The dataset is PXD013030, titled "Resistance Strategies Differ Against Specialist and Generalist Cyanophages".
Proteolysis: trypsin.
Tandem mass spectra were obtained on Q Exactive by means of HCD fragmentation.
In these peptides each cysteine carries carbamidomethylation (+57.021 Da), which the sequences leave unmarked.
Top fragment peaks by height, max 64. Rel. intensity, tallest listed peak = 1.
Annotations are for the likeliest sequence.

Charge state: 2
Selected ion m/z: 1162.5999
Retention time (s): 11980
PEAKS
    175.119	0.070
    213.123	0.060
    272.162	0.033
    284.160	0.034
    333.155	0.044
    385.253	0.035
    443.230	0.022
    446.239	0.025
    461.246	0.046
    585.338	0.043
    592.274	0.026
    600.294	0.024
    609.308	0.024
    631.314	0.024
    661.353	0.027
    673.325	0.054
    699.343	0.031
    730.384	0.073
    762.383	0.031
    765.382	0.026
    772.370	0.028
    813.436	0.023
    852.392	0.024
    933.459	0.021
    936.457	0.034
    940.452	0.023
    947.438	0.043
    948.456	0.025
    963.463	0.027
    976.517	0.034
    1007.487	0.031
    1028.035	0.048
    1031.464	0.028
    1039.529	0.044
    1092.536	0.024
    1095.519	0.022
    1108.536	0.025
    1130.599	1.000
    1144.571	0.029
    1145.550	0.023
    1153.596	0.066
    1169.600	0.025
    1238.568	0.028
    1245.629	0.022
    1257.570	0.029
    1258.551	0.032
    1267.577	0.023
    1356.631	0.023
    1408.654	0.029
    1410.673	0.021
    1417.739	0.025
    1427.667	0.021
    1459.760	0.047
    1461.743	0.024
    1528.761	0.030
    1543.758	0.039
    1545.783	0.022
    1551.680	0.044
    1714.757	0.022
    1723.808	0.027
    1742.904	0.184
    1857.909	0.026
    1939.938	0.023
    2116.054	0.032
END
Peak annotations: y1 at 175.119; y3 at 385.253; y5 at 585.338; y7 at 813.436; y9 at 1039.529; b19 at 1939.938; precursor-CH4SO++ at 1130.599; precursor-H2O++ at 1153.596
Candidate sequences:
1. (-17.03)-QSVIM(+15.99)AVSSGLGRPEVEAELPR, 60%
Neutral mass: 2323.185 Da